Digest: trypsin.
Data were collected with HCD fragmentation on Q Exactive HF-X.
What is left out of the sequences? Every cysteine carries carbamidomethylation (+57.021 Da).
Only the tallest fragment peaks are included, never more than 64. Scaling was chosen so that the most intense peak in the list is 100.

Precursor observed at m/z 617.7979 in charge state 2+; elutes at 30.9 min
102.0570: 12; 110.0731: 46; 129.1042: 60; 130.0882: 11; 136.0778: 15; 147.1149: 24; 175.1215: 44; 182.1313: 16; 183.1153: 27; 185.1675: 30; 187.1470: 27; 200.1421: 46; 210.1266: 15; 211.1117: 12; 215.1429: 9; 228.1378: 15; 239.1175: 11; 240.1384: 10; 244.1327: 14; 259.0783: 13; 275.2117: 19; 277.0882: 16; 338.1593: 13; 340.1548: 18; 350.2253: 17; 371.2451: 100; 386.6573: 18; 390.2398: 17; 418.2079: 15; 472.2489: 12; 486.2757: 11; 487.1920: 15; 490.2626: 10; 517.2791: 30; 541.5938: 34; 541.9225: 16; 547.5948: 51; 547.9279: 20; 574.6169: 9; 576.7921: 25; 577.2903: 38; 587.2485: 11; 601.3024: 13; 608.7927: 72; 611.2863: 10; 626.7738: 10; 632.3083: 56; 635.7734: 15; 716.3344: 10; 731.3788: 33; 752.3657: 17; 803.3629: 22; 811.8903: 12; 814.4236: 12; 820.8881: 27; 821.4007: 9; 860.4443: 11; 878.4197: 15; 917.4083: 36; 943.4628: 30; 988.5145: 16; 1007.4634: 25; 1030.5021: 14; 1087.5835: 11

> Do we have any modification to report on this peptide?
Yes, as follows: oxidation on M4.

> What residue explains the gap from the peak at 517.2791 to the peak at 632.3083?
The step is 115.0292; aspartate (D) has residue mass 115.0269 and matches it.

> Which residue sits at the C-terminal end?
Arginine (R).

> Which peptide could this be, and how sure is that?
QVEM[Oxidation]VDVNER (99%)

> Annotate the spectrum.
precursor-H2O²⁺ = 608.79; y5 = 632.31; a2 = 200.14; y1 = 175.12; y6 = 731.38; y4 = 517.28; y8-CH4SO = 943.46; y8 = 1007.46; b3-NH3 = 340.15; b2 = 228.14; b2-H2O = 210.13; b4-NH3 = 487.19; y3 = 418.21; y7 = 878.42; b2-NH3 = 211.11; Imm-E = 102.06
Apparently also in the isolation window: IVHTDEKINSDDDPVR/3 at m/z 618.32, with b3 = 350.23; y3 = 371.25; y4 = 486.28; y5 = 601.30; y6 = 716.33; y7 = 803.36; y8 = 917.41; y9 = 1030.50